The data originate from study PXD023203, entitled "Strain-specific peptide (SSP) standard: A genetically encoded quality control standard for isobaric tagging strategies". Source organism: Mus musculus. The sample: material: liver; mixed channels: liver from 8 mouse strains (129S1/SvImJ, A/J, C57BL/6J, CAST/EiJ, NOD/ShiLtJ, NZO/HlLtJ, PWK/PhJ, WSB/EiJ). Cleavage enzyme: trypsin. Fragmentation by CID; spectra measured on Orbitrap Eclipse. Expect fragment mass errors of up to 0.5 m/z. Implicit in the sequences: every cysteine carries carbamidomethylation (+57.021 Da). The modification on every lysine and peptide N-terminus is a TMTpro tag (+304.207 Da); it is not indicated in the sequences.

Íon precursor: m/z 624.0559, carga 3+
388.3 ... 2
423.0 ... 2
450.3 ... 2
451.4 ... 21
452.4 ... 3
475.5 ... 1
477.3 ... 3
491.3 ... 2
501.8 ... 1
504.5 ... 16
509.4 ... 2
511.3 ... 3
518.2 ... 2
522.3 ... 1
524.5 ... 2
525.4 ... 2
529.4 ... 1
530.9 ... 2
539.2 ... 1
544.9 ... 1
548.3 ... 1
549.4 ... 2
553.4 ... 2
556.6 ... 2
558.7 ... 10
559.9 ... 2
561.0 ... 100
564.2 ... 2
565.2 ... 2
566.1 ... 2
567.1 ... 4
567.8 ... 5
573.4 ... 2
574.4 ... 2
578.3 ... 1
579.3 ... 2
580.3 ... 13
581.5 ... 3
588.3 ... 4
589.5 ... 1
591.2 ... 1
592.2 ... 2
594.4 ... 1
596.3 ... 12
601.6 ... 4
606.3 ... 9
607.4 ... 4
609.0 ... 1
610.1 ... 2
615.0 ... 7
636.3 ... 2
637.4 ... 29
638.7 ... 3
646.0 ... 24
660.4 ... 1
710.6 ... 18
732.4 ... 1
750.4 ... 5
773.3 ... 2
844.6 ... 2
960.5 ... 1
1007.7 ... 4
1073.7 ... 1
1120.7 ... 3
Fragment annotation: 561.0 b7++, 637.4 y3, 646.0 b9++, 451.4 y1, 710.6 b10++, 504.5 b6++, 580.3 y2, 606.3 y8++, 750.4 y4, 1007.7 b6, 1120.7 b7, 581.5 y2 13C, 452.4 y1 13C, 844.6 b5
Top hit: LELLAYLLGEK (99%)
Monoisotopic mass: 1869.1472 Da; Precursor error: -0.7 ppm; Bonds covered: 7 of 10; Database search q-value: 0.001; From protein: Glutathione S-transferase kappa 1 (Gstk1, Q9DCM2); Protein positions: 203-213; Observed mass: 1869.146 Da